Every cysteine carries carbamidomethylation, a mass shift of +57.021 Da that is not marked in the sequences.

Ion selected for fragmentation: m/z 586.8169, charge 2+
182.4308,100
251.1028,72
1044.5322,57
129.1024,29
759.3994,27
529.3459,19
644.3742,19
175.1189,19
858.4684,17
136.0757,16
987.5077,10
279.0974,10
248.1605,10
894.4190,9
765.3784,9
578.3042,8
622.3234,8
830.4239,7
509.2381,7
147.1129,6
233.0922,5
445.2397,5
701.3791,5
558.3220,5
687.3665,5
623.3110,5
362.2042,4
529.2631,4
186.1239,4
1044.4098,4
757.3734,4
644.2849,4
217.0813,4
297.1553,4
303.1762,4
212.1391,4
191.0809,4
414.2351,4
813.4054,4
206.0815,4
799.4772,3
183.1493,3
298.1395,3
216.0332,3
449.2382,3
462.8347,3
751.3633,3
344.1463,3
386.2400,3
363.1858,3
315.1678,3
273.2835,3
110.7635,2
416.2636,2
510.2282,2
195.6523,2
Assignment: KGVDEVELQR
Est. probability: 75%
Could also be: none
Marked peaks: 175.12 is y1, 303.18 is y2, 416.26 is y3, 644.37 is y5, 987.51 is y8, 1044.53 is y9, 186.12 is b2, 529.26 is b5, 757.37 is b7, 578.30 is parent-NH3++, 344.15 is int VDE

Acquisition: Protease for the digest: trypsin. Run on Orbitrap Exploris 240.